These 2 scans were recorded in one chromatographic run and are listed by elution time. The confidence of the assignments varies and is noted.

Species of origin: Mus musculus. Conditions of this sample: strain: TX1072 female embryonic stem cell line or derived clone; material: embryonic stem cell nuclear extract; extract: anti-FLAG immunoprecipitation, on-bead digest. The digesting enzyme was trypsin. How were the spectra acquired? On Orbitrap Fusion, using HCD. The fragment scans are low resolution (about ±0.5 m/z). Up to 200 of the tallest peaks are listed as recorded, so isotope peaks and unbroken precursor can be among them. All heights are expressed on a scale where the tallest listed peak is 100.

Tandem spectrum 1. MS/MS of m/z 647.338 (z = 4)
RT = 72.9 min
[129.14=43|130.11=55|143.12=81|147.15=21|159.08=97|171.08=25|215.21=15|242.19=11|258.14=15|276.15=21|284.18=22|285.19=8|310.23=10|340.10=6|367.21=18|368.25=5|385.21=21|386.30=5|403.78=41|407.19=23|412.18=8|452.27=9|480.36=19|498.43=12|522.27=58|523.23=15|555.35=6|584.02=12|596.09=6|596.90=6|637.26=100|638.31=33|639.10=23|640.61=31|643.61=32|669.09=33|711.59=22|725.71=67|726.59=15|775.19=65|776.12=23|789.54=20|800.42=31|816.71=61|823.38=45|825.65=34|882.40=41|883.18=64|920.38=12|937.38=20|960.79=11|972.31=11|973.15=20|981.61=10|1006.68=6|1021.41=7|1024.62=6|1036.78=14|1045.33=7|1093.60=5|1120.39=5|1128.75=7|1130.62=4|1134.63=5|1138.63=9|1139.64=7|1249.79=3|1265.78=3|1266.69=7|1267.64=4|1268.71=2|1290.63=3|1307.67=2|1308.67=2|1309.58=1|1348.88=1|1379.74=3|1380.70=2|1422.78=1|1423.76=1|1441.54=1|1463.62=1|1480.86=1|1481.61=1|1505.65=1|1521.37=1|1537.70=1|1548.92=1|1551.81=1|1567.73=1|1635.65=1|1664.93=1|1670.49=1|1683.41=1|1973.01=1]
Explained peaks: 147.15 y1+ | 276.15 y2+ | 407.19 y3+ | 522.27 y4+ | 637.26 y5+ | 823.38 y6+ | 412.18 y6++ | 937.38 y7+ | 1307.67 y11+ | 1045.33 y17++ | 171.08 b2+ | 284.18 b3+ | 385.21 b4+ | 498.43 b5+ | 640.61 b11++ | 669.09 b12++ | 725.71 b13++ | 1548.92 b14+ | 775.19 b14++ | 825.65 b15++ | 882.40 b16++ | 129.14 y1-H2O+ | 130.11 y1-NH3+ | 258.14 y2-H2O+ | 920.38 y7-NH3+ | 1021.41 y8-NH3+ | 1120.39 y9-NH3+ | 1290.63 y11-NH3+ | 367.21 b4-H2O+ | 480.36 b5-H2O+ | 816.71 b15-H2O++ | 143.12 a2+ | 159.08 Imm-W | 368.25 b4-H2O+ 13C | 386.30 b4+ 13C | 523.23 y4+ 13C | 638.31 y5+ 13C | 1308.67 y11+ 13C
Possible peptides: {"GILTLK[Methyl]YPIEHGIVTNWDDMEK": "30%"}

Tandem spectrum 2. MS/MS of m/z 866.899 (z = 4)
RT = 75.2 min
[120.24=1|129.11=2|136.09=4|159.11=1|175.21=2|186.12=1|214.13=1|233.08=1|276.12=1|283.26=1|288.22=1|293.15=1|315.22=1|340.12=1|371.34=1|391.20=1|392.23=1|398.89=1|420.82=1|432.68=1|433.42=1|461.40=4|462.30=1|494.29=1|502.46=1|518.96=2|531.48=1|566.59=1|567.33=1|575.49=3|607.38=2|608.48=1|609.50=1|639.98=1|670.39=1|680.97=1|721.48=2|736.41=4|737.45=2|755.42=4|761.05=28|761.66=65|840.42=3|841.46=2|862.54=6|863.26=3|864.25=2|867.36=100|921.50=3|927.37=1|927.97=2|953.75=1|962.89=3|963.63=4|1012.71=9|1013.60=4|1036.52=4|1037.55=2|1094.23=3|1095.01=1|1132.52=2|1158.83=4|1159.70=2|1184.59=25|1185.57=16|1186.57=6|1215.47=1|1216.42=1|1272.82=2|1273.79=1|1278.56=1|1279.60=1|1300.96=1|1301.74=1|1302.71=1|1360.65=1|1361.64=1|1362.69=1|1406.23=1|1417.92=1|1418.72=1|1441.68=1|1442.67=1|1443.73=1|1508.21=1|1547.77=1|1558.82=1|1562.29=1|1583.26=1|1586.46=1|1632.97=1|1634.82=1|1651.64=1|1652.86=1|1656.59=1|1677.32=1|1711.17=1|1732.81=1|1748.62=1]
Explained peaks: 175.21 y1+ | 607.38 y5+ | 736.41 y6+ | 461.40 y8++ | 1036.52 y9+ | 518.96 y9++ | 575.49 y10++ | 721.48 y12++ | 761.05 y20+++ | 1184.59 b10+ | 927.37 b16++ | 962.89 b17++ | 1012.71 b18++ | 1094.23 b19++ | 1158.83 b20++ | 1272.82 b22++ | 129.11 a1+ | 862.54 precursor-H2O++++ | 136.09 Imm-Y | 608.48 y5+ 13C | 737.45 y6+ 13C | 1037.55 y9+ 13C | 1185.57 b10+ 13C
Possible peptides: {"RGFGFVEFEDPRDADDAVYELDGKELCSER": "90%"}
Molecular formula: C150H222N40O53S
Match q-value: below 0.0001
Protein: Serine/arginine-rich splicing factor 5 (Srsf5, O35326)
Residues: 37-66
Protein's organism: Mus musculus
Order not shown by the fragments: R1-D10, P11-D16, G23-K24, L26-E29